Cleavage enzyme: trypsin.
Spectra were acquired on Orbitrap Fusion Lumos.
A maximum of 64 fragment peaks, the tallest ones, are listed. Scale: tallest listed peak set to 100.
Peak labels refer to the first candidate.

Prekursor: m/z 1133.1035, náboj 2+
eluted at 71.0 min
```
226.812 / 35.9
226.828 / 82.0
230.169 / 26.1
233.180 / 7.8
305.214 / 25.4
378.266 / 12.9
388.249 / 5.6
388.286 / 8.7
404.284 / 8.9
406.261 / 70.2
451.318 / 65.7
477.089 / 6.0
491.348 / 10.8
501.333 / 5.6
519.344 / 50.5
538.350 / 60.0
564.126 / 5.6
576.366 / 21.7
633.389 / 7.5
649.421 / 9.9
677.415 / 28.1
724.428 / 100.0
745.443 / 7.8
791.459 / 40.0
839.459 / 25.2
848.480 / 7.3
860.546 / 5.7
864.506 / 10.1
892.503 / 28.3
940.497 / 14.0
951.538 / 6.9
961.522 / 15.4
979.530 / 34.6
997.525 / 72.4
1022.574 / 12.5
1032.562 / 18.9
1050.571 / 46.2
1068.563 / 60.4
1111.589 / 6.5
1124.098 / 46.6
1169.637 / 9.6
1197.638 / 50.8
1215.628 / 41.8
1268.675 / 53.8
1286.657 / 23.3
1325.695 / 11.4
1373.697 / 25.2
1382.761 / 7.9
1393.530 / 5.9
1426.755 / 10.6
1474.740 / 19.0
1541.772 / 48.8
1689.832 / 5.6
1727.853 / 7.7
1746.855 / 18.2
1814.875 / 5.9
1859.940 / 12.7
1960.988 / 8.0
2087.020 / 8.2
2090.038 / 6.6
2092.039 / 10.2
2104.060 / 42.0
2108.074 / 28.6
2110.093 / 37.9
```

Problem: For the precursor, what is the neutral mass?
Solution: Neutral mass: 2264.192 Da; formula: (m/z − 1.00728) × 2.

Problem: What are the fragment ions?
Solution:
* 724.428 = y3
* 997.525 = y6
* 406.261 = b1
* 451.318 = y1
* 1068.563 = y7
* 538.350 = y2
* 1268.675 = b10
* 1197.638 = b9
* 519.344 = b2
* 1541.772 = b13
* 1124.098 = precursor-H2O^2
* 1050.571 = b8
* 1215.628 = y8
* 791.459 = b5
* 979.530 = b7
* 892.503 = b6
* 677.415 = b4
* 305.214 = tag ion
* 839.459 = y4
* 1373.697 = y10
* 1286.657 = y9
* 576.366 = b3
* 1474.740 = y11
* 1032.562 = b8-H2O
* 1746.855 = y14
* 961.522 = b7-H2O
* 940.497 = y5
* 378.266 = a1
* 1859.940 = y15
* 1022.574 = a8
* 1325.695 = b11
* 491.348 = a2
* 1426.755 = b12
* 864.506 = a6
* 649.421 = a4
* 1169.637 = a9
* 1727.853 = b14
* 951.538 = a7
* 1814.875 = b15
* 1689.832 = y13
* 501.333 = b2-H2O

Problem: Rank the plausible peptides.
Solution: [+304.2071]-TLGTNTSAFAGTDWSK[+304.2071] (confidence 0.99)

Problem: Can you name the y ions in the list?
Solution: y1, y2, y3, y4, y5, y6, y7, y8, y9, y10, y11, y13, y14 and y15.

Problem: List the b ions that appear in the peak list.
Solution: b1, b2, b3, b4, b5, b6, b7, b8, b9, b10, b11, b12, b13, b14 and b15.

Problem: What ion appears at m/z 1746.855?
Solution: Ion y14 is the peak at m/z 1746.855: the last 14 residues (GTNTSAFAGTDWSK), charge 1+.